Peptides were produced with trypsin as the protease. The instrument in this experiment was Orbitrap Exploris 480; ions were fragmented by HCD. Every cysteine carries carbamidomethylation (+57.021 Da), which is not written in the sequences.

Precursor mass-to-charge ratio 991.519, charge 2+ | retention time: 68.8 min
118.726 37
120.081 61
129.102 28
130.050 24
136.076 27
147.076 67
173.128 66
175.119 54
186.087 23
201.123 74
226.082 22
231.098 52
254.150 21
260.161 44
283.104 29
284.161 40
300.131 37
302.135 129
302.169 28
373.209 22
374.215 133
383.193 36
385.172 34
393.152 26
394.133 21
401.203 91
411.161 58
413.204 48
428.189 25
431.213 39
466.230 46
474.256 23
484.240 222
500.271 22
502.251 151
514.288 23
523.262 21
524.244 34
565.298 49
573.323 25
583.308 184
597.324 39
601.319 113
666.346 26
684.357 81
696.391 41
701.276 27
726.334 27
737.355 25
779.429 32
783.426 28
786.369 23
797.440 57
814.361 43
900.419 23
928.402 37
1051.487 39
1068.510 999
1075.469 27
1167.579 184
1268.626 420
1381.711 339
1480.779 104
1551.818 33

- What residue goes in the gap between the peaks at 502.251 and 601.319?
  Peak-to-peak difference 99.068; matches valine (V), residue mass 99.068.

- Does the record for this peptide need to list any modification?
  No, there is none to report.

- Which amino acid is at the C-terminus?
  R, arginine.

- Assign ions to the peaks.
  1068.510: y9, 1268.626: y11, 1381.711: y12, 484.240: b5-H2O, 583.308: b6-H2O, 1167.579: y10, 502.251: b5, 374.215: y3, 302.135: int TEA, 601.319: b6, 1480.779: y13, 401.203: int VTEA, 201.123: b2, 173.128: a2, 120.081: immonium F, 797.440: b8-H2O, 175.119: y1, 231.098: int TE, 413.204: b4-H2O, 696.391: b7-H2O, 284.161: b3-H2O, 431.213: b4, 1051.487: y9-NH3, 1551.818: y14, 302.169: b3, 136.076: immonium Y, 737.355: y6, 573.323: a6, 900.419: y7, 474.256: a5

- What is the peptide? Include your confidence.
  TVTEAVITVPAYFTDAQR (prob. 99%)

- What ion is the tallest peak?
  The identity of the m/z 1068.510 peak is y9: the last 9 residues (PAYFTDAQR), charge 1+.